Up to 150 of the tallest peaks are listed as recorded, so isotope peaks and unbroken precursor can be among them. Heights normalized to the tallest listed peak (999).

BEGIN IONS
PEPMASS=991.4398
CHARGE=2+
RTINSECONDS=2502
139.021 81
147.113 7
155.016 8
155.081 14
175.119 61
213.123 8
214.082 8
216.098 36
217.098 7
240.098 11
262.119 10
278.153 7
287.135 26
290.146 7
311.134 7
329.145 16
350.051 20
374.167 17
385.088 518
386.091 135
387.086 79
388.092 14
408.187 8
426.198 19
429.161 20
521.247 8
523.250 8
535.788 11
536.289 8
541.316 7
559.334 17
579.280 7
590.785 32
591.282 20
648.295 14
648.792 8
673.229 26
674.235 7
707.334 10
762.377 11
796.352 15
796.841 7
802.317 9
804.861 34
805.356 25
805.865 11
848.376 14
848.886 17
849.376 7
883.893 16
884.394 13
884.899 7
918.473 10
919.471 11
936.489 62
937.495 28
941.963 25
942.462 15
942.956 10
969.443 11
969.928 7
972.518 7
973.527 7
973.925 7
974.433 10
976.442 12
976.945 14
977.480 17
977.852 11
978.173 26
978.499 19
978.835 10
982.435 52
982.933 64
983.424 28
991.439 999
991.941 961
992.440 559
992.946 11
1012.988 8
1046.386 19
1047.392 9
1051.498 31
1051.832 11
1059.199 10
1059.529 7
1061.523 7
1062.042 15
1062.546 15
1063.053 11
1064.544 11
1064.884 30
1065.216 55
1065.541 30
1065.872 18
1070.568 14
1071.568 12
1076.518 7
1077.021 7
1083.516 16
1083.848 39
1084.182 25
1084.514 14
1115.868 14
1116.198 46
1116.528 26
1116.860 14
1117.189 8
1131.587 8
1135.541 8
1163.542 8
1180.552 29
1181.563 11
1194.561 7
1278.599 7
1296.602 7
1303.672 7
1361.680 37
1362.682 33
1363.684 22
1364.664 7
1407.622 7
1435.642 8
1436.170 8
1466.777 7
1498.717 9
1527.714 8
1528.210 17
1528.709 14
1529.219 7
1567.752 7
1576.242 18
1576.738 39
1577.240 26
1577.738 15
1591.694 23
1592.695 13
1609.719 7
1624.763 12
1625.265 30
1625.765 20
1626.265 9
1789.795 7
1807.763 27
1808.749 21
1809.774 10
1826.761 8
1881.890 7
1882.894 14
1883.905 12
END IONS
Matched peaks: 175.119 y1 +R, 290.146 y2 +D, 559.334 y4 +LR, 936.489 y7 +TFE, 1180.552 y9 +ED, 590.785 y9²⁺, 648.295 y10²⁺ +D, 804.861 y13²⁺ +PSE, 848.376 y14²⁺ +S, 883.893 y15²⁺ +A, 216.098 b2 +SQ, 287.135 b3 +A, 374.167 b4 +S, 802.317 b8, 1046.386 b10 +ED, 1807.763 b16, 541.316 y4-H2O, 918.473 y7-H2O, 919.471 y7-NH3, 1163.542 y9-NH3, 1591.694 y13-NH3, 796.352 y13-NH3²⁺, 982.435 prec-H2O²⁺, 991.439 prec²⁺, 429.161 internal-PSED, 673.229 internal-PSEDED, 591.282 y9²⁺ isotope, 648.792 y10²⁺ isotope, 674.235 internal-PSEDED isotope, 805.356 y13²⁺ isotope, 805.865 y13²⁺ 2nd isotope, 884.394 y15²⁺ isotope, 884.899 y15²⁺ 2nd isotope, 937.495 y7 isotope, 982.933 prec-H2O²⁺ isotope, 991.941 prec²⁺ isotope, 992.440 prec²⁺ 2nd isotope, 992.946 prec²⁺ 3rd isotope, 1047.392 b10 isotope, 1181.563 y9 isotope, 1592.695 y13-NH3 isotope
Best match: SQASPSEDEDTFELRDR
Chance of being right: 0.99
Mods: none
Calculated monoisotopic mass: 1980.8661 Da
Error: -0.5 ppm
Matched intensity: 59%
Bond coverage: 9 of 16
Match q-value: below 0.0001
Source protein: BTB/POZ domain-containing adapter for CUL3-mediated RhoA degradation protein 2 (Tnfaip1, O70479)
Location: 275-291
Protein's organism: Mus musculus
Neutral mass: 1980.865 Da
Order taken from the database: S1-Q2, P5-E7, E9-D10, T11-E13, L14-R15

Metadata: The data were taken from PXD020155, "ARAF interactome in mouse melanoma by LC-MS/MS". Sample organism: Mus musculus. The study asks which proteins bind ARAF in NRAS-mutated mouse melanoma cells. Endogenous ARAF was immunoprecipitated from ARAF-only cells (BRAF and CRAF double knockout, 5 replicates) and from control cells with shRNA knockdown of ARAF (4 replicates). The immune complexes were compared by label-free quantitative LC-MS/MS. Recorded for this sample: strain: NRAS-mutated mouse melanoma cells; material: cultured melanoma cells; medium: HAM F-12 with 10% fetal bovine serum; extract: anti-ARAF immunoprecipitation, on-bead tryptic digest. Proteins were cut into peptides with trypsin. Run on Q Exactive HF-X, fragmented with HCD.